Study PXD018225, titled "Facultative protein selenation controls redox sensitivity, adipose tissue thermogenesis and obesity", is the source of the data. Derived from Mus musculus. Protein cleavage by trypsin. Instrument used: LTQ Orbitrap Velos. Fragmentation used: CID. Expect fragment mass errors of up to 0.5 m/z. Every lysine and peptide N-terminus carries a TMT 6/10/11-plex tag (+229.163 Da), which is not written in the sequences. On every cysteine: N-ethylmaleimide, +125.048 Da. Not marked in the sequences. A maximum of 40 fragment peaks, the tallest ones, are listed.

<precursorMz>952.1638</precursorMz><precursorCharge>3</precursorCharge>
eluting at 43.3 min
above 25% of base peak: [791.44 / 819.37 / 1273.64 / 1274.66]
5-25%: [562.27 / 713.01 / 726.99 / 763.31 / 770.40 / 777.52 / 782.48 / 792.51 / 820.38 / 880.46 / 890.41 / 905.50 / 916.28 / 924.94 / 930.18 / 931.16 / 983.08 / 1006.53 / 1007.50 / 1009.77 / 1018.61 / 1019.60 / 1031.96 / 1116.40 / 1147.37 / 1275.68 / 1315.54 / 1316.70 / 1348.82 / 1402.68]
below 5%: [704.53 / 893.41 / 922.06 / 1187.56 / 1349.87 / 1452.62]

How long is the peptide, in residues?
Peptide length = 22 residues.

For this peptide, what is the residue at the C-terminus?
Lysine (K)

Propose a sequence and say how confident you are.
QSSTADAPEAQHEPGITITEWK
Probability: 99%

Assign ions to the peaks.
562.27: y2
726.99: b12^2+
770.40: y11^2+
782.48: b13-H2O^2+
791.44: b13^2+
819.37: b6
820.38: b6 iso1
890.41: b7
905.50: y5
924.94: b16^2+
983.08: y15^2+
1006.53: y6
1007.50: y6 iso1
1018.61: y16^2+
1031.96: b18^2+
1116.40: b9
1147.37: b20^2+
1187.56: b10
1273.64: y9
1274.66: y9 iso1
1315.54: b11
1316.70: b11 iso1
1402.68: y10
1452.62: b12

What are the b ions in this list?
b6, b7, b9, b10, b11, b12, b13, b16, b18 and b20.

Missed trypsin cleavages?
There are none.